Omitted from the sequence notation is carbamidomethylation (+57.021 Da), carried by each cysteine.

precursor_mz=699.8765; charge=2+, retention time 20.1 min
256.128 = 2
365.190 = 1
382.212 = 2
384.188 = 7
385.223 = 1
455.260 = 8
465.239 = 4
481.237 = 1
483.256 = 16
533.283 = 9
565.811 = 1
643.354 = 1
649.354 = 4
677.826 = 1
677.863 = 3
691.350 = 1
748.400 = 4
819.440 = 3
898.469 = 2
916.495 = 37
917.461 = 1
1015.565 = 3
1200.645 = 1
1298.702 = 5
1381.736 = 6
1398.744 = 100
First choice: TPANVPASKPGFGR
Certainty: 0.99
Modified residues: none
Chemical formula: C62H99N19O18
Theoretical neutral mass: 1397.7415 Da
Backbone bonds with an ion: 7 of 13
Protein match: Phosphogluconate dehydratase (edd, A0A0H3CB86)
Position in protein: 568-581
Order taken from the database: A3-N4, S8-K9, P10-R14
Ions assigned:
m/z 256.13: internal PAS
m/z 384.19: b4
m/z 455.26: a5
m/z 465.24: b5-H2O
m/z 483.26: b5
m/z 533.28: y5
m/z 649.35: y13^2
m/z 748.40: y7
m/z 819.44: y8
m/z 916.50: y9
m/z 1015.57: y10
m/z 1200.65: y12
m/z 1398.74: parent

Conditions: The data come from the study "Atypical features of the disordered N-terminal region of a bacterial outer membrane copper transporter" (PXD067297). Species: Caulobacter vibrioides NA1000. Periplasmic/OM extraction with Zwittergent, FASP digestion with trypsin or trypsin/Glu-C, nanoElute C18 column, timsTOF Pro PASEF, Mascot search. Conditions of this sample: strain: NA1000; medium: PYE. Digestion: trypsin. MS instrument: timsTOF Pro.